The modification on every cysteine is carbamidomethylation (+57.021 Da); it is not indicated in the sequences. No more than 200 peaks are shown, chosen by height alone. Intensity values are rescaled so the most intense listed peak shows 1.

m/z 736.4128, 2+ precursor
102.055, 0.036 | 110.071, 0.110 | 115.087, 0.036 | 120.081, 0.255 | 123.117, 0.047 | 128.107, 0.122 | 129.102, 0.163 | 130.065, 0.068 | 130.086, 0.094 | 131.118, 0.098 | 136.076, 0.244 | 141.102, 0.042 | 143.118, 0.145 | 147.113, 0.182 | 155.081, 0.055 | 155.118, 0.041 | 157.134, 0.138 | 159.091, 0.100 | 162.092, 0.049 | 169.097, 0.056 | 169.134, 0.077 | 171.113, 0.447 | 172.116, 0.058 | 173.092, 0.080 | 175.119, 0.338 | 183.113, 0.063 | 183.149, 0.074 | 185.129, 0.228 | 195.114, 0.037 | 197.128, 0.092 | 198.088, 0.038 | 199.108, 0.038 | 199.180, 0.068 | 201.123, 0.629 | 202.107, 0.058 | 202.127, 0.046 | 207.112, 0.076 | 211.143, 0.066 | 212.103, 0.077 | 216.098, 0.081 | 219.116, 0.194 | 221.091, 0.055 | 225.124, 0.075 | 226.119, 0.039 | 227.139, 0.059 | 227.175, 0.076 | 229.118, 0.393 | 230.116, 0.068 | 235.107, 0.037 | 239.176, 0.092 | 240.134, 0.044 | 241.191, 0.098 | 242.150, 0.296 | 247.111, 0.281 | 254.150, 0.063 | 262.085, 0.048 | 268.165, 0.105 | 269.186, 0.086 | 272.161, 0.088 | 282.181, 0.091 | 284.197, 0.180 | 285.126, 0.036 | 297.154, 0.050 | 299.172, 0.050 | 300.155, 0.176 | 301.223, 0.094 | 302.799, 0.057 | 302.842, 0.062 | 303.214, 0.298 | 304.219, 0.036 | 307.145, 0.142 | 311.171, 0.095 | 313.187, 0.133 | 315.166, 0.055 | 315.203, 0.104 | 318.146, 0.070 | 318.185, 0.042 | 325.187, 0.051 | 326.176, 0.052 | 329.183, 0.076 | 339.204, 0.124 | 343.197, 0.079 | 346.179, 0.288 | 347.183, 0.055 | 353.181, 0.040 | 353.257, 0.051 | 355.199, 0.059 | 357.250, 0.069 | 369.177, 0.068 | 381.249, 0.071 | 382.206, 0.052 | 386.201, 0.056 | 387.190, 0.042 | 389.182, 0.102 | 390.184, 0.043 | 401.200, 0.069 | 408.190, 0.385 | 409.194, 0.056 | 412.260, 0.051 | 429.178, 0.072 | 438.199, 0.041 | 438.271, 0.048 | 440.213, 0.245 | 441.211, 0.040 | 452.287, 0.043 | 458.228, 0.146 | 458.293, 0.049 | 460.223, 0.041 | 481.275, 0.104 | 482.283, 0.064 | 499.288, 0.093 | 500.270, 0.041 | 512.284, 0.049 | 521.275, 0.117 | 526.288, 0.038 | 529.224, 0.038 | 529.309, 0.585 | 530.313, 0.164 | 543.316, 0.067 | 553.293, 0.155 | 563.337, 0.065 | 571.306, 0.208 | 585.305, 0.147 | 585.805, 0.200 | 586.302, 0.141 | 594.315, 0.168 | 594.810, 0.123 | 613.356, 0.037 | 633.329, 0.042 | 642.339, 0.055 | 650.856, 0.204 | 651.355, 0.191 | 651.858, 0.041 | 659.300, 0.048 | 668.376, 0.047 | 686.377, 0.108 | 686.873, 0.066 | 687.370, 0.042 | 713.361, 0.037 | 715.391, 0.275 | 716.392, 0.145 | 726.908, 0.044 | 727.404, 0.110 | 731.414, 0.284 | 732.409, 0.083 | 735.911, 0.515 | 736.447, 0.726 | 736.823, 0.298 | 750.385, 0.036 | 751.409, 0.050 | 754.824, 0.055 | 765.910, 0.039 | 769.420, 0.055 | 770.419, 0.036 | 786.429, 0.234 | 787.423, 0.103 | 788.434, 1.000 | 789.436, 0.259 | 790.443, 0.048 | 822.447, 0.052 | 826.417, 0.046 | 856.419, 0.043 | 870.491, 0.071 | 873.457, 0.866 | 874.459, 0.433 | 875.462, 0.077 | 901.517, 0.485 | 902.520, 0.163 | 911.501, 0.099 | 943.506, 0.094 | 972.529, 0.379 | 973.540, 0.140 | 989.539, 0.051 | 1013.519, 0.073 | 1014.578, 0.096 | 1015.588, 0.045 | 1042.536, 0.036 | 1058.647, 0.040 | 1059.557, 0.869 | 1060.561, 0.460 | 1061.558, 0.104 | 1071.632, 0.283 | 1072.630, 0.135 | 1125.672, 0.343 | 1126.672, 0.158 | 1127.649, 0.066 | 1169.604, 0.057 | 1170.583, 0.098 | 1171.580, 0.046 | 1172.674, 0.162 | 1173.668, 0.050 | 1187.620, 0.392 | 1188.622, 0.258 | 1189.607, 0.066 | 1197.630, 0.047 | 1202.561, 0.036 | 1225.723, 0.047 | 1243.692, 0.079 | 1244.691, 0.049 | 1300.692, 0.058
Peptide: DIATGLIGPLITCK (prob. 0.99)
Mods: only the fixed ones; Chemical formula: C65H114N16O20S; Calculated mass: 1470.8116 Da; Error: -0.4 ppm; Backbone bonds with an ion: 11 of 13; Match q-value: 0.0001; Protein match: Hephaestin (Heph, Q9Z0Z4); Protein positions: 194-207; Organism: Mus musculus; Order not shown by the fragments: D1-I2, P9-L10
Labelled peaks:
- y1-H2O+, 129.102
- y1-NH3+, 130.086
- y1+, 147.113
- a2+, 201.123
- a2+ isotope, 202.127
- b2+, 229.118
- int. IGP, 268.165
- a3+, 272.161
- int. GLI, 284.197
- b3+, 300.155
- y2+, 307.145
- int. IATG, 343.197
- int. LIGP, 381.249
- y7-NH3++, 386.201
- y3-H2O+, 390.184
- b4+, 401.200
- y3+, 408.190
- y3+ isotope, 409.194
- b5-H2O+, 440.213
- b5+, 458.228
- y9-NH3++, 499.288
- y4+, 521.275
- a6+, 543.316
- b6-H2O+, 553.293
- b6+, 571.306
- int. PLITC, 585.305
- y12-H2O++, 613.356
- precursor-H2O++, 727.404
- y6+, 731.414
- y7+, 788.434
- y7+ isotope, 789.436
- y7+ 2nd isotope, 790.443
- y8+, 901.517
- y8+ isotope, 902.520
- y10+, 1071.632
- y10+ isotope, 1072.630
- y11+, 1172.674
- y11+ isotope, 1173.668
- y12+, 1243.692
- y12+ isotope, 1244.691

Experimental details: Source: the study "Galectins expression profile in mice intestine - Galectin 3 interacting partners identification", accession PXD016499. The sample was sourced from Mus musculus. Sample details: strain: C57BL/6; material: jejunum enterocytes. The digesting enzyme was trypsin. The peptide ions were fragmented by HCD.